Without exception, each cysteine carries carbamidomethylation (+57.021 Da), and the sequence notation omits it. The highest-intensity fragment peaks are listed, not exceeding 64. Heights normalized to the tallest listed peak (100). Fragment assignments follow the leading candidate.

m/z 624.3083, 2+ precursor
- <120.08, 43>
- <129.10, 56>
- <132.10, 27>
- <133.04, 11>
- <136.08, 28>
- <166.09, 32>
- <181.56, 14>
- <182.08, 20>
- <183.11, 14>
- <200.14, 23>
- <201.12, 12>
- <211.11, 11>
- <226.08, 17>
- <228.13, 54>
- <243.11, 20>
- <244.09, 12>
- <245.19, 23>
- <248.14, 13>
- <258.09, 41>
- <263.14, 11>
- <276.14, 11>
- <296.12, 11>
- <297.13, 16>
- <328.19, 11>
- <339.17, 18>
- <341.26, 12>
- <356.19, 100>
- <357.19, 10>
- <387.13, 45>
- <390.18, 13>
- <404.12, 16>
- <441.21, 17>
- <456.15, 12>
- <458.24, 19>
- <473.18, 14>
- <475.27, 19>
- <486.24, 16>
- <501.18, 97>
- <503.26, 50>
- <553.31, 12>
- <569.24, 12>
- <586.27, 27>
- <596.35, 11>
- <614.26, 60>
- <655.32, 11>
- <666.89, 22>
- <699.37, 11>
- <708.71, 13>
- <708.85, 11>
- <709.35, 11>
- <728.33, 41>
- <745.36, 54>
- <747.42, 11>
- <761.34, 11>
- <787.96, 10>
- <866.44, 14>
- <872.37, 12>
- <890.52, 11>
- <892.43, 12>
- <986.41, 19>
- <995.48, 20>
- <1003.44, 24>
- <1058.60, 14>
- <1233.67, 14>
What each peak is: y(1) 132.10, y(2) 245.19, y(6) 745.36, y(7) 892.43, b(2) 228.13, b(3) 356.19, b(4) 503.26, b(8) 1003.44, y(6)-17 728.33, b(2)-17 211.11, b(3)-17 339.17, b(4)-17 486.24, b(7)-17 872.37, a(2) 200.14, a(4) 475.27, int(PCE) 387.13, int(NQF) 390.18, int(CEN) 404.12, int(PCEN) 501.18, int(PCENL) 614.26, imm(F) 120.08, imm(C(cam)) 133.04
Peptide call: LNQFPCENLL
Estimated confidence: 99%
Close rivals: none close
Modified residues: only the fixed ones
Formula: C55H86N14O17S
Calculated monoisotopic mass: 1246.6016 Da
Error: +0.4 ppm
Bonds covered: 5 of 9
Species: Homo sapiens
Precursor neutral mass: 1246.602 Da

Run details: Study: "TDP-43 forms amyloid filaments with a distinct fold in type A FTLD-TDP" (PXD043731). Sample origin: Homo sapiens. Sarkosyl-insoluble, pronase-treated TDP-43 filaments dissolved in HFIP, reduced, alkylated, chymotrypsin-digested, STAGE-tip fractionated; nanoLC C18 (HSS T3) on Orbitrap Eclipse, DDA HCD MS2. Protease: chymotrypsin. The instrument was Orbitrap Eclipse, and the fragmentation method was HCD.